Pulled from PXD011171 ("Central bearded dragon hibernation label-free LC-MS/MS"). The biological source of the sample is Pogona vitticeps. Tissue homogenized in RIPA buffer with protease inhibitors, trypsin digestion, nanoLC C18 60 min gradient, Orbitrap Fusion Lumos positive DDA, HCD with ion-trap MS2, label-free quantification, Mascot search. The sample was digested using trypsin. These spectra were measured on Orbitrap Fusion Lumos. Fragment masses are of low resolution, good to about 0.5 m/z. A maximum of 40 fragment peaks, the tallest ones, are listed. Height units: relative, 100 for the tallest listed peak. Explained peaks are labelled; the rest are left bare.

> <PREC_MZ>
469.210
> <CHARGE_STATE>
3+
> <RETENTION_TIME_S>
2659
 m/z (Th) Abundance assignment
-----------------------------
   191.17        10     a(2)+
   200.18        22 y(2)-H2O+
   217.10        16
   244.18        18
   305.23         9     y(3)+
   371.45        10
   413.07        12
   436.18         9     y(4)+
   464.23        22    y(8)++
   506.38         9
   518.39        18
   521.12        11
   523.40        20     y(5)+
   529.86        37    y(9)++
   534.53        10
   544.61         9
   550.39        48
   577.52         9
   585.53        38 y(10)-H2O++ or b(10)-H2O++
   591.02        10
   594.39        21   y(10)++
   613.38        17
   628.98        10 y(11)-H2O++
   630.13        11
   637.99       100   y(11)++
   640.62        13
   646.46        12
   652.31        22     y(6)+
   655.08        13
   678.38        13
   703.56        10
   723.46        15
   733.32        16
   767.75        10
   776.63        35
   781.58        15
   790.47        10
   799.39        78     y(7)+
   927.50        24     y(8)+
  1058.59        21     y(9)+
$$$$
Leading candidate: MSEMKFESMSAK
Certainty: almost certain, 99%
Mods: none
From protein: Titin (TTN, A0ABM5EUM0)
Protein positions: 35171-35182
Observed mass: 1404.608 Da
Residues the ladder does not order: S10-K12